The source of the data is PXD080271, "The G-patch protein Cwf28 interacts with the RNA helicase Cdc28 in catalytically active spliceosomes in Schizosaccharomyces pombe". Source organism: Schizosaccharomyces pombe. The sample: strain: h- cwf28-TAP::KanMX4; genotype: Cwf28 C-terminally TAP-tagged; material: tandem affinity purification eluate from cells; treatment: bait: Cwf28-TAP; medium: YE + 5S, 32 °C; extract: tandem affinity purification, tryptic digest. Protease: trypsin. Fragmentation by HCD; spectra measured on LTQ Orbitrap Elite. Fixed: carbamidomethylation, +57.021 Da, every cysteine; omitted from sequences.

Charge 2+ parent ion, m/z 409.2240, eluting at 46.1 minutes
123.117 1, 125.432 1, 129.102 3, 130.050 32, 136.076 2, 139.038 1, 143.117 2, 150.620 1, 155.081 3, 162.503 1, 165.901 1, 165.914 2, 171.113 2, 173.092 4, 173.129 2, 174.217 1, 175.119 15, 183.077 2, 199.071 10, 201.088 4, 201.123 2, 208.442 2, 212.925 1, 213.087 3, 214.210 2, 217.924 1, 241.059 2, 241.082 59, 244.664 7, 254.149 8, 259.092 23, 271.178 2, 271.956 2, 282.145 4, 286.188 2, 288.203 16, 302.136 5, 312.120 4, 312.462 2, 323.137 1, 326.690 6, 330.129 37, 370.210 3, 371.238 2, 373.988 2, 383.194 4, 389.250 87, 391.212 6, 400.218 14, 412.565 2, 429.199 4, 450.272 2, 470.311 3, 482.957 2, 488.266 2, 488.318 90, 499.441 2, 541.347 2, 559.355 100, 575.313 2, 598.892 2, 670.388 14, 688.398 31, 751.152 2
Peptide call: (ac)-SEAVTIR (very high, 99%)
Modified residues: acetylation on the N-terminus
Elemental formula: C34H60N10O13
Calculated monoisotopic mass: 816.4341 Da
Precursor error: -0.8 ppm
Intensity explained: 86%
Backbone bonds with an ion: 6 of 6
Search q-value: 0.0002
Measured neutral mass: 816.433 Da
Residues whose order the peaks leave open: none
Peak assignments: 175.12: y1, 288.20: y2, 389.25: y3, 488.32: y4, 244.66: y4++, 559.36: y5, 688.40: y6, 130.05: b1, 259.09: b2, 330.13: b3, 429.20: b4, 271.18: y2-NH3, 371.24: y3-H2O, 470.31: y4-H2O, 541.35: y5-H2O, 670.39: y6-H2O, 241.08: b2-H2O, 312.12: b3-H2O, 302.14: a3, 400.22: precursor-H2O++, 143.12: AV-CO internal, 171.11: AV internal, 173.09: EA-CO internal, 173.13: VT-CO internal, 183.08: EA-H2O internal, 201.09: EA internal, 201.12: VT internal